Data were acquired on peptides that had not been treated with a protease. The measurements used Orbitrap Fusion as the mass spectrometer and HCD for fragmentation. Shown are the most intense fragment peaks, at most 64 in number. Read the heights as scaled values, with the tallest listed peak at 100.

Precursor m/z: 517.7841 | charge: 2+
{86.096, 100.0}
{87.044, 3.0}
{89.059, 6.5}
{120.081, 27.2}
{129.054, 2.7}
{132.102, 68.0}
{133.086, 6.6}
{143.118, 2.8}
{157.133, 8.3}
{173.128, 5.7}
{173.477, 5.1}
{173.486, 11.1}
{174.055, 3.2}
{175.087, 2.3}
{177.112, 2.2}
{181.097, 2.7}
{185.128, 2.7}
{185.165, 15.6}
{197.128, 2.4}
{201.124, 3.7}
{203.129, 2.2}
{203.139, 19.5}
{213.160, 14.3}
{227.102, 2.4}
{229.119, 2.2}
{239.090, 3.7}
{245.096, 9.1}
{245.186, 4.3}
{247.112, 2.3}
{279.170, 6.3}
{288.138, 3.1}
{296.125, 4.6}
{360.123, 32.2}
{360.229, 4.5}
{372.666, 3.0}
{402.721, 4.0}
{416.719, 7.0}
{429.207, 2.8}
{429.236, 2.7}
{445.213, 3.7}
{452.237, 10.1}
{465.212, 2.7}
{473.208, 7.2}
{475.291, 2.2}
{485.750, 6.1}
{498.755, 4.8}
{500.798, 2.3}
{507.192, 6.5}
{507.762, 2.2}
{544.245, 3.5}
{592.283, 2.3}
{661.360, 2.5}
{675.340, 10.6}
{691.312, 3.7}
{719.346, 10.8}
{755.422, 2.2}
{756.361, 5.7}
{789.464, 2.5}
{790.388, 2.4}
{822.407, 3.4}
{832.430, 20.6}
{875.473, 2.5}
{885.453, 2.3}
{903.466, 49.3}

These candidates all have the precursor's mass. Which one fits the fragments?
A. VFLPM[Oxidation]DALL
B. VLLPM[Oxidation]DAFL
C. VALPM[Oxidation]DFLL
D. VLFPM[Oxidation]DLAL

Option D, VLFPM[Oxidation]DLAL. b and y ions that find a matching peak: 7 for A, 5 for B, 4 for C and 9 for D.

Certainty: almost certain
Peak labels: 86.096 imm L/I, 120.081 imm F, 132.102 y1, 185.128 y2-H2O, 185.165 a2, 201.124 int DL-CO, 203.139 y2, 213.160 b2, 229.119 int DL, 245.096 int PM[Oxidation], 360.123 int PM[Oxidation]D, 360.229 b3, 473.208 int PM[Oxidation]DL, 507.192 int FPM[Oxidation]D, 544.245 int PM[Oxidation]DLA, 675.340 y6, 719.346 b6, 822.407 y7, 832.430 b7, 875.473 a8, 885.453 b8-H2O, 903.466 b8